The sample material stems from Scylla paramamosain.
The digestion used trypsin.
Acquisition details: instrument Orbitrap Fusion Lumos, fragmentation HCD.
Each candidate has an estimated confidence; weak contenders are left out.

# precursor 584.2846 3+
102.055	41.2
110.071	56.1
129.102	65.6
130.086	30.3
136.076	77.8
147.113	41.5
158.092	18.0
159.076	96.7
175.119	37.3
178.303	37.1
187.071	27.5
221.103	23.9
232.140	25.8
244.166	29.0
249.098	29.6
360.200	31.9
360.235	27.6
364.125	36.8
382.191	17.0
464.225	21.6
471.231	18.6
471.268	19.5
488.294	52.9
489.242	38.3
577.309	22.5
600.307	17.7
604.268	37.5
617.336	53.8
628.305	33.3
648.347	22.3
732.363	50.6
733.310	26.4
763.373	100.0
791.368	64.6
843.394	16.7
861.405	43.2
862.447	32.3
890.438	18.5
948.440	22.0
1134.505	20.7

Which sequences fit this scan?
DAIDRGYVEDEQGRK (almost certain)

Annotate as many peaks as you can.
m/z 102.06: imm. E
m/z 129.10: y1-18
m/z 130.09: y1-17
m/z 136.08: imm. Y
m/z 147.11: y1
m/z 159.08: a2
m/z 187.07: b2
m/z 360.24: y3
m/z 471.23: internal-EQGR
m/z 471.27: y4-17
m/z 488.29: y4
m/z 600.31: y5-17
m/z 617.34: y5
m/z 628.31: b6
m/z 732.36: y6
m/z 763.37: a7
m/z 791.37: b7
m/z 843.39: y7-18
m/z 861.41: y7
m/z 862.45: a8
m/z 890.44: b8
m/z 1134.51: b10

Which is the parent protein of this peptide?
Cryptocyanin (O3P69_003807, A0AAW0UFM7), residues 339 to 353.

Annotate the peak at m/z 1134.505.
The peak at m/z 1134.505 is assigned to b10, which represents the first 10 residues (DAIDRGYVED), charge 1+.

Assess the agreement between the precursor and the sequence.
Theoretical m/z = 584.2833, thus error = +2.2 ppm.